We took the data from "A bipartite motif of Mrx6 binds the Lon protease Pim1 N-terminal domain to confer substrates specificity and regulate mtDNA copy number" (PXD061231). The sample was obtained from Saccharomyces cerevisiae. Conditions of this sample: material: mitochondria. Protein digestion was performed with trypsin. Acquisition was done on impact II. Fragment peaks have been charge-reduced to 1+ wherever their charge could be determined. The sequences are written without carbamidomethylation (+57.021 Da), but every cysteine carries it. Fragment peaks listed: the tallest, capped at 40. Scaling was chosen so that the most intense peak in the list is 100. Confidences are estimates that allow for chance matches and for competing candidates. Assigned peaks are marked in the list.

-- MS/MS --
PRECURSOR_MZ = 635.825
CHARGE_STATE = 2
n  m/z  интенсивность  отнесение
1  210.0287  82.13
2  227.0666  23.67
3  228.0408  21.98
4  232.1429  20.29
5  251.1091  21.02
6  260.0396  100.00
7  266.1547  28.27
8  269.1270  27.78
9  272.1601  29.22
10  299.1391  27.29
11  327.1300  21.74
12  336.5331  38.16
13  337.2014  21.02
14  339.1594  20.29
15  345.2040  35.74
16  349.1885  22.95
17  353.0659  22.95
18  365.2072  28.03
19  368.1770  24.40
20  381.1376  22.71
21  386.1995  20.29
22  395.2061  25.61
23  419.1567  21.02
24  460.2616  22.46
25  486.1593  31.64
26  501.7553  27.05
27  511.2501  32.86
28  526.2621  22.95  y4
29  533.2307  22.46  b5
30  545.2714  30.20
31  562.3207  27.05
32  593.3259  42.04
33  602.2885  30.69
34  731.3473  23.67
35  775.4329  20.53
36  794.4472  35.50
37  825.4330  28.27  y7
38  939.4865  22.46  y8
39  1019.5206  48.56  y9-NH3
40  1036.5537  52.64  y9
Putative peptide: FSPNSLVYTSR
Confidence: 99%
PTMs: none
Formula: C57H87N15O18
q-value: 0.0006
From protein: Protein PET130 (PET130, P47065)
Protein positions: 107-117
Species: Saccharomyces cerevisiae
Order not fixed by the main ion series: F1-S2, L6-V7, Y8-R11